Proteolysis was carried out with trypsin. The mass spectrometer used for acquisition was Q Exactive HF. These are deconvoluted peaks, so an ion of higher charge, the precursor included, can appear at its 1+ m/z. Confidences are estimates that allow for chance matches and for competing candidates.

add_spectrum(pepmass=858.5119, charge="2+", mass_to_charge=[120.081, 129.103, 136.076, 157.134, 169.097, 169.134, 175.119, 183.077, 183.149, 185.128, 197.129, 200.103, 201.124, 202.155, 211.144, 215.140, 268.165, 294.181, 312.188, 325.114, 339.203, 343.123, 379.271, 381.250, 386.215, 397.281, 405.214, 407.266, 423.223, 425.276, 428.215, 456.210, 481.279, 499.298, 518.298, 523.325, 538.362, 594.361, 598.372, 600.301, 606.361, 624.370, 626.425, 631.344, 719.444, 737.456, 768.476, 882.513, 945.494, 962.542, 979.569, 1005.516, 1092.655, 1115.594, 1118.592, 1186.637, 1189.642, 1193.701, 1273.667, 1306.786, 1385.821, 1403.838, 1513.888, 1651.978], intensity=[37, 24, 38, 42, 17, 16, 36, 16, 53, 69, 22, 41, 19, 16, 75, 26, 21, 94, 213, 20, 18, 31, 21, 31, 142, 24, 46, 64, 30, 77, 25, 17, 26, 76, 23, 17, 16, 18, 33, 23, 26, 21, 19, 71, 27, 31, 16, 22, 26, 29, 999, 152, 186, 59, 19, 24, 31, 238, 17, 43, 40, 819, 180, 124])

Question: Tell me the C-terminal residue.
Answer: It is arginine (R).

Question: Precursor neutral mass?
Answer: 1715.009 Da, which is the difference m/z − 1.00728 multiplied by 2.

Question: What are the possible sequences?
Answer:
- LAQPLTLPNGLVLPNR, firm

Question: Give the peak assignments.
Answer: 157.13: a2, 175.12: y1, 183.15: int(PL-CO), 185.13: b2, 197.13: int(LT-H2O), 200.10: int(AQ), 211.14: int(PL), 215.14: int(LT), 339.20: int(QPL), 386.22: y3, 425.28: int(PLTL), 481.28: int(PNGLV), 499.30: y4, 523.33: b5, 594.36: int(PNGLVL), 598.37: y5, 606.36: b6-H2O, 624.37: b6, 719.44: b7-H2O, 737.46: b7, 768.48: y7, 882.51: y8, 962.54: y9-NH3, 979.57: y9, 1092.66: y10, 1193.70: y11, 1306.79: y12, 1385.82: y13-H2O, 1403.84: y13, 1513.89: y14-H2O

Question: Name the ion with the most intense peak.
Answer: The identity of the m/z 979.569 peak is y9: the last 9 residues (PNGLVLPNR), charge 1+.

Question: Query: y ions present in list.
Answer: y1, y3, y4, y5, y7, y8, y9, y10, y11, y12 and y13.